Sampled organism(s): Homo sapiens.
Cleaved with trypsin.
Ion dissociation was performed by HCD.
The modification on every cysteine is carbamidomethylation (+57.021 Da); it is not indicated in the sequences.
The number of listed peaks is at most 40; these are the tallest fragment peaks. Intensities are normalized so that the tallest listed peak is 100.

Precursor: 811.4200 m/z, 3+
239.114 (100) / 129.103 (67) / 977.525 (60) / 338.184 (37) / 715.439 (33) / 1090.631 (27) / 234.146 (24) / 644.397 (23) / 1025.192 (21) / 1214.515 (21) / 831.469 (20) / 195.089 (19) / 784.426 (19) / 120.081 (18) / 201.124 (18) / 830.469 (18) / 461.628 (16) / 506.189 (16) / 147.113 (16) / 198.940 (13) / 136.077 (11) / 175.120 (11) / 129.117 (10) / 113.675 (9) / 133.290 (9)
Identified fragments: imm(F) at 120.081, y1-H2O at 129.103, y1 at 147.113, internal LS at 201.124, y2 at 234.146, b2 at 239.114, b3 at 338.184, y6 at 644.397, y7 at 715.439, y8 at 830.469, y9 at 977.525, y10 at 1090.631, b11 at 1214.515
Top candidate: THVM[Oxidation]LGAETEEKLFDAPLSISK [high]
Mods: oxidation on M4 | Formula: C107H174N26O36S | Monoisotopic mass: 2431.2305 Da | Precursor mass error: +3.2 ppm | Share of listed intensity explained: 73% | Backbone bonds with an ion: 10 of 21 | Measured neutral mass: 2431.238 Da | Order not shown by the fragments: T1-H2, M4-E11, P17-I20